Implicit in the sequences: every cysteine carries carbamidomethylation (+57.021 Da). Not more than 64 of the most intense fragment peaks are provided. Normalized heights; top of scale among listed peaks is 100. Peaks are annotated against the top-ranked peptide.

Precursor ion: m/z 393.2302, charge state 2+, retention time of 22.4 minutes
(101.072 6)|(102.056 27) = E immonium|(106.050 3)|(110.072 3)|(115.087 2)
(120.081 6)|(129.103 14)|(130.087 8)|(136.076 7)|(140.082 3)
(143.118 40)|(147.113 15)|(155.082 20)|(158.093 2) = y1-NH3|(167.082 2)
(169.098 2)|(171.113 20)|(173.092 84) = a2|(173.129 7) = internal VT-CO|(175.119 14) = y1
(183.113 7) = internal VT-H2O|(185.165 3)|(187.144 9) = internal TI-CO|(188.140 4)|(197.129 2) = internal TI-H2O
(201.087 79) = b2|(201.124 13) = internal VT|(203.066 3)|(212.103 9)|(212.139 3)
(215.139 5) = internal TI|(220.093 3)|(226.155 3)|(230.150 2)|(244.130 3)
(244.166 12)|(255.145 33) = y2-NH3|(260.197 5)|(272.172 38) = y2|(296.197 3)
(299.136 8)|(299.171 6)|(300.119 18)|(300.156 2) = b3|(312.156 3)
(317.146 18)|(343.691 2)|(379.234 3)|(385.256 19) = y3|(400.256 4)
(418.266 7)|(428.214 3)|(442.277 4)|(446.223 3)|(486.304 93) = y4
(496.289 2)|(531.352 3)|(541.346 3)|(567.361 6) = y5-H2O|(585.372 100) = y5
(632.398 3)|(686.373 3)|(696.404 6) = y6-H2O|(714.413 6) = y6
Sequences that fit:
#1 AEVTIPR: 99%
Error: +2.0 ppm; Intensity explained: 65%; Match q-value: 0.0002; Protein: Tight junction protein ZO-1-like isoform X1 (LOC116307187, A0A6P8J083); Neutral mass: 784.446 Da; Order not fixed by the main ion series: none
Further peaks fit a co-eluting peptide: KDTTVTIGTLK (3+), giving y1 147.11, b2 244.13, y2 260.20, y4 418.27, b4 446.22, y5 531.35, y6 632.40

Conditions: Source organism: Actinia fragacea. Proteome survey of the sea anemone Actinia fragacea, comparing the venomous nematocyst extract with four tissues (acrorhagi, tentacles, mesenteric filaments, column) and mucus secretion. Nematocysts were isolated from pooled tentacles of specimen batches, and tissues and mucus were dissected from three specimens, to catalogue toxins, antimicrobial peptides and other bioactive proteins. The sample: extract: SDT buffer protein extract, trypsin digest. Digestion: trypsin. These are HCD spectra acquired on Q Exactive HF.